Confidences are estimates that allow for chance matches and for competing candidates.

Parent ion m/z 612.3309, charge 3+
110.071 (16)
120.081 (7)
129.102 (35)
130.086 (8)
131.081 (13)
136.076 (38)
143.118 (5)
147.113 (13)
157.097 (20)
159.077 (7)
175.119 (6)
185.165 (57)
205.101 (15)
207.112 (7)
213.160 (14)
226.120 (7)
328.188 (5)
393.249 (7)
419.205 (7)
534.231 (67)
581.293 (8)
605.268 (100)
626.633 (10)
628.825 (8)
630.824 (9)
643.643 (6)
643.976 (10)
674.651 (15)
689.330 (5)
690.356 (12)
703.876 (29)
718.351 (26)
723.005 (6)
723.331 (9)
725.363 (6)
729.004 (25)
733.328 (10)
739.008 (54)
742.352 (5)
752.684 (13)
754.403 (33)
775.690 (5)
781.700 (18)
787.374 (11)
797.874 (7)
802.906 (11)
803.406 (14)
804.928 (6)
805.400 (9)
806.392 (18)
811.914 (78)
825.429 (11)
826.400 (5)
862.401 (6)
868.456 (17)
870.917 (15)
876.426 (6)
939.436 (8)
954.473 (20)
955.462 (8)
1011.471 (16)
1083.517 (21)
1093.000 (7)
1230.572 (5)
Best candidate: VIDTPGMRVTEKDFVK
Reliability: 90%
Formula: C81H135N21O25S
Monoisotopic mass: 1833.9659 Da
Backbone bonds with an ion: 6 of 15
Source protein: Pseudouridine synthase (Amuc_0242, B2UMD6)
Residues: 46-61
Measured neutral mass: 1833.971 Da
Order not shown by the fragments: P5-D13, F14-V15
Ion assignments:
110.071 (16) ?
120.081 (7) Imm-F
129.102 (35) y1-H2O+
130.086 (8) y1-NH3+
131.081 (13) ?
136.076 (38) ?
143.118 (5) ?
147.113 (13) y1+
157.097 (20) ?
159.077 (7) ?
175.119 (6) ?
185.165 (57) a2+
205.101 (15) ?
207.112 (7) ?
213.160 (14) b2+
226.120 (7) ?
328.188 (5) b3+
393.249 (7) y3+
419.205 (7) ?
534.231 (67) ?
581.293 (8) ?
605.268 (100) ?
626.633 (10) ?
628.825 (8) ?
630.824 (9) ?
643.643 (6) ?
643.976 (10) ?
674.651 (15) ?
689.330 (5) ?
690.356 (12) ?
703.876 (29) y12++
718.351 (26) ?
723.005 (6) ?
723.331 (9) ?
725.363 (6) ?
729.004 (25) ?
733.328 (10) ?
739.008 (54) ?
742.352 (5) ?
752.684 (13) ?
754.403 (33) y13++
775.690 (5) ?
781.700 (18) ?
787.374 (11) ?
797.874 (7) ?
802.906 (11) y14-H2O++
803.406 (14) y14-NH3++
804.928 (6) ?
805.400 (9) ?
806.392 (18) ?
811.914 (78) y14++
825.429 (11) ?
826.400 (5) ?
862.401 (6) ?
868.456 (17) y15++
870.917 (15) ?
876.426 (6) ?
939.436 (8) ?
954.473 (20) ?
955.462 (8) ?
1011.471 (16) ?
1083.517 (21) ?
1093.000 (7) ?
1230.572 (5) ?
Probable second peptide in the scan: RFDDALSAYGSHEGAASNKEEMLRYDK [z=5] - 419.205 (b3+); 534.231 (b4+); 605.268 (b5+); 718.351 (b6+); 825.429 (y6+); 876.426 (b8+); 954.473 (y7+); 1083.517 (y8+)

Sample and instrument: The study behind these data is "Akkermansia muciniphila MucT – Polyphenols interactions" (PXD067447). Source species: Akkermansia muciniphila ATCC BAA-835. Recorded for this sample: strain: MucT (ATCC BAA-835); material: cells; medium: basal medium; treatment: vehicle control; time: 12 h. The digestion used trypsin. Acquisition: HCD on Orbitrap Exploris 480.